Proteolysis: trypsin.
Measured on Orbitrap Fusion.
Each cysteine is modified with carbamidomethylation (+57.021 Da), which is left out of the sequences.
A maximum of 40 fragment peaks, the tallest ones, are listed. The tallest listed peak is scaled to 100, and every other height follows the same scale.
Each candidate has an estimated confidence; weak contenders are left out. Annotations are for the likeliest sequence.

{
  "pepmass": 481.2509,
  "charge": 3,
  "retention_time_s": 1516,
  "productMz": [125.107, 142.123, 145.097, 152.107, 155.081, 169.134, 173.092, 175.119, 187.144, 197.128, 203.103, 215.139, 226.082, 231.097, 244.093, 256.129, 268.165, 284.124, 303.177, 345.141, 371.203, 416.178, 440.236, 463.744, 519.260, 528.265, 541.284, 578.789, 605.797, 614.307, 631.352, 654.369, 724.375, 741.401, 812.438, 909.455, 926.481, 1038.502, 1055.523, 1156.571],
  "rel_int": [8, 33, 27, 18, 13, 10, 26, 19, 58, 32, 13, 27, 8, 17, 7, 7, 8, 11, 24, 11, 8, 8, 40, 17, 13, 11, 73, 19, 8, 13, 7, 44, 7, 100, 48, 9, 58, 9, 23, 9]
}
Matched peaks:
175.119 → y1 +R
303.177 → y2 +Q
440.236 → y3 +H
541.284 → y4 +T
654.369 → y5 +L
741.401 → y6 +S
371.203 → y6(2+)
812.438 → y7 +A
926.481 → y8 +N
463.744 → y8(2+)
1055.523 → y9 +E
528.265 → y9(2+)
1156.571 → y10 +T
578.789 → y10(2+)
614.307 → y11(2+) +A
215.139 → b2 +LT
724.375 → y6-NH3
909.455 → y8-NH3
1038.502 → y9-NH3
519.260 → y9-H2O(2+)
605.797 → y11-NH3(2+)
197.128 → b2-H2O
268.165 → b3-H2O
187.144 → a2
145.097 → TA-CO internal
155.081 → TA-H2O internal
173.092 → TA internal
203.103 → TE-CO internal
226.082 → EN-H2O internal
231.097 → TE internal
244.093 → EN internal
345.141 → TEN internal
416.178 → ATEN internal
Peptide matches:
- LTATENASLTHQR (prob. 99%)
PTMs: none
Formula: C59H100N20O22
Precursor error: -0.9 ppm
Share of listed intensity explained: 90%
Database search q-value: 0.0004